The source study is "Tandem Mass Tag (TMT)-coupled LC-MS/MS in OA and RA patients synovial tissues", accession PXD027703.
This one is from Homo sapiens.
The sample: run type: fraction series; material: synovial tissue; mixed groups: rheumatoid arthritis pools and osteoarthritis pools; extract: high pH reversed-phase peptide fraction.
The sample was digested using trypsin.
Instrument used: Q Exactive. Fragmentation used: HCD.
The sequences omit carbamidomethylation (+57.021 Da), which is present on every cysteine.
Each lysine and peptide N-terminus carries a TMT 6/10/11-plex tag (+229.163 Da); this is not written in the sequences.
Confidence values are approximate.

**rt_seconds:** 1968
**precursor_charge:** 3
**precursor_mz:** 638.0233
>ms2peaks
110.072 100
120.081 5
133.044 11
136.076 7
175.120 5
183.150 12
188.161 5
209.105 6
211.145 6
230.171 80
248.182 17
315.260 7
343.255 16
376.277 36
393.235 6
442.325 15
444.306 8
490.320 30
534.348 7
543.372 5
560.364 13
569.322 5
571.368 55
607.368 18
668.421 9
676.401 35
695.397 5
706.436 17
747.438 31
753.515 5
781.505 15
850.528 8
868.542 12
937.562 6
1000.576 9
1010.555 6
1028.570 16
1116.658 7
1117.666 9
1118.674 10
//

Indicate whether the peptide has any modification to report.
No, there is none to report.

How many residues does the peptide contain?
A total of 12 residues.

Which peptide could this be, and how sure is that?
LVEPISCHAWNK
Match confidence: 0.99

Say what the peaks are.
m/z 110.072: H immonium
m/z 230.171: intact tag
m/z 571.368: b3
m/z 376.277: y1
m/z 676.401: y3
m/z 747.438: y4
m/z 490.320: y2
m/z 343.255: b1
m/z 1028.570: b7
m/z 781.505: b5
m/z 442.325: b2
m/z 183.150: internal-PI-CO
m/z 868.542: b6
m/z 133.044: C(cam) immonium
m/z 1000.576: a7
m/z 668.421: b4
m/z 850.528: b6-H2O
m/z 315.260: a1
m/z 209.105: internal-HA
m/z 1010.555: b7-H2O
m/z 211.145: internal-PI
m/z 753.515: a5
m/z 543.372: a3

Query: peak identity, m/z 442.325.
The ion b2 accounts for m/z 442.325: the first 2 residues (LV), charge 1+.

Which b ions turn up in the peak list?
b1, b2, b3, b4, b5, b6 and b7.

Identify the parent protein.
Actin-related protein 2/3 complex subunit 1B (ARPC1B, O15143), residues 7 to 18.